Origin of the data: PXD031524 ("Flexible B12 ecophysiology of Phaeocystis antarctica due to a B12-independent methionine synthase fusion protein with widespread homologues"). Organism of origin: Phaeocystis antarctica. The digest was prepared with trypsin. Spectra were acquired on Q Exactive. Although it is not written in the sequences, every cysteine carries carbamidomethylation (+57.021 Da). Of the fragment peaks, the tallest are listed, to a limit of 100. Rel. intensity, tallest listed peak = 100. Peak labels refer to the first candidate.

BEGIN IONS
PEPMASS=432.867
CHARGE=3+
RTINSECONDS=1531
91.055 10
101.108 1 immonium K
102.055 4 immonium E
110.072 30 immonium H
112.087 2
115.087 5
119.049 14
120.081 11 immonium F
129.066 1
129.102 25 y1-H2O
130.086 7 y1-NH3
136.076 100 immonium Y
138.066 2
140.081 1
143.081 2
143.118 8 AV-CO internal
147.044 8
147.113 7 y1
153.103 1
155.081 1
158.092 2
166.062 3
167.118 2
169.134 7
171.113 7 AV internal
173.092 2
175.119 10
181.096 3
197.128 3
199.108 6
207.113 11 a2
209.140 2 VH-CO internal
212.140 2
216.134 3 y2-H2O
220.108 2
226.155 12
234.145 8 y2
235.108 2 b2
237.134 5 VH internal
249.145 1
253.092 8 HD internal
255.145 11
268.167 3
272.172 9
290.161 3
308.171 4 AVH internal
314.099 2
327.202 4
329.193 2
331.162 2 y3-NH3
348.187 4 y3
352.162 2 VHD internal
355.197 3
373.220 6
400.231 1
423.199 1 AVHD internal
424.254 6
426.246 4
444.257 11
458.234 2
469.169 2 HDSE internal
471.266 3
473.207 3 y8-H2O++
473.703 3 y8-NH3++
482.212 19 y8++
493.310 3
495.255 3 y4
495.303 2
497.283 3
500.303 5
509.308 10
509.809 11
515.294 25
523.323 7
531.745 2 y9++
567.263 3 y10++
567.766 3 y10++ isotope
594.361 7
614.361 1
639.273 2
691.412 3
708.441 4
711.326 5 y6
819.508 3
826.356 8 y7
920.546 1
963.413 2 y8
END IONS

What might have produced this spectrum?
YAVHDSEFNSK 0.99